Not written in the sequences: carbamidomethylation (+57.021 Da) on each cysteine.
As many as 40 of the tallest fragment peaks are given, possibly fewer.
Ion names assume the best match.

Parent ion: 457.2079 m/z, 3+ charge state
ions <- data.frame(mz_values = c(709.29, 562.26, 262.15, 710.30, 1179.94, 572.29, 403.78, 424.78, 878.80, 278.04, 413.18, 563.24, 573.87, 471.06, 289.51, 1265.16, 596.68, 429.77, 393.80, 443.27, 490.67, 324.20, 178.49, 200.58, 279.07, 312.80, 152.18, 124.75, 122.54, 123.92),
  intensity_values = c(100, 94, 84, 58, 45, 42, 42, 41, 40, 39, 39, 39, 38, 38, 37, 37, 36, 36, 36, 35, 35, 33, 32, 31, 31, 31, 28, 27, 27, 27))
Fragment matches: 262.15: y_2 +DK | 393.80: y_6(2+) | 178.49: b_3(2+) +KNI | 471.06: b_8(2+) | 572.29: y_10-98(2+) | 122.54: b_2(2+) or y_2-18(2+) | 424.78: precursor-98(3+)
Peptide: KNIIDNQ[Deamidated]NS[Phospho]DK - 0.35; or KNIIDNQN[Deamidated]S[Phospho]DK - 0.25; or KNIIDN[Deamidated]QNS[Phospho]DK - 0.20; or KNIIDNQNS[Phospho]DK picked at isotope +1 - 0.10
Neutral mass: 1368.602 Da

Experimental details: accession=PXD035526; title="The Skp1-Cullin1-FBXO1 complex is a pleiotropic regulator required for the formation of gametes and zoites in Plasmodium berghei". Material from Plasmodium berghei anka was analysed. Experimental condition: strain: ANKA; extract: anti-HA co-immunoprecipitation. Fragment m/z values are accurate only to about 0.5.